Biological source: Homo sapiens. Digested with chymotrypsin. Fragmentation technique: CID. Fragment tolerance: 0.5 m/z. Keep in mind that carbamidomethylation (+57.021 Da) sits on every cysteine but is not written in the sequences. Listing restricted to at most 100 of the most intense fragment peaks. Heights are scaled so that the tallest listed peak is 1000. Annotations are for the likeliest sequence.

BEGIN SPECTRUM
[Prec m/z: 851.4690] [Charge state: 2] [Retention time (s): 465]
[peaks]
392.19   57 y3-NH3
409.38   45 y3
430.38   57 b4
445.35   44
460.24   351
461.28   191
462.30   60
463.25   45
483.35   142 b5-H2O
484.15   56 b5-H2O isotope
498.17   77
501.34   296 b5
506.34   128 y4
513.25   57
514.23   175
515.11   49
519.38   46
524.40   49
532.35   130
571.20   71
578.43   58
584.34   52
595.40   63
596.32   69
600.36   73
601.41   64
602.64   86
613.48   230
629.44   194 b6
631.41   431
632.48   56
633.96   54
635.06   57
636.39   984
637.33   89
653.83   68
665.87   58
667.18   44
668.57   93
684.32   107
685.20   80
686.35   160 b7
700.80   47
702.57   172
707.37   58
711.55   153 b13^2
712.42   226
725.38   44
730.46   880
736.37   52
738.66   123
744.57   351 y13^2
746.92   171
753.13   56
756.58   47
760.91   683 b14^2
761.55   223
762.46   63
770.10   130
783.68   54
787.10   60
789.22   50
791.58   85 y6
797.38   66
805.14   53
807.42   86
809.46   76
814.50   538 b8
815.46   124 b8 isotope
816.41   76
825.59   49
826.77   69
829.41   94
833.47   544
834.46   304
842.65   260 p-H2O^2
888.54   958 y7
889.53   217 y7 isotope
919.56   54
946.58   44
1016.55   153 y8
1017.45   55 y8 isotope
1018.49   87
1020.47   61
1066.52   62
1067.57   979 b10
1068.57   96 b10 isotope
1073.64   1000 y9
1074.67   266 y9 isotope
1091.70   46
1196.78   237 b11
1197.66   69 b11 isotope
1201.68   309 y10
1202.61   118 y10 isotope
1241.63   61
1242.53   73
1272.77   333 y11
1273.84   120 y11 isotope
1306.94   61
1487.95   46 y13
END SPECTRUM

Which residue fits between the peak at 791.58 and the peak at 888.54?
It works out to 96.96, which fits proline (P) (residue mass 97.05).

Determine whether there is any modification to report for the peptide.
No modifications to list.

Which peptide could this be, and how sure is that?
TISKAKGQPREPQVY
Confidence: secure
Close rivals: none

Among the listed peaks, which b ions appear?
b4, b5, b6, b7, b8, b10, b11, b13 and b14.

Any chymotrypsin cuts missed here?
None present.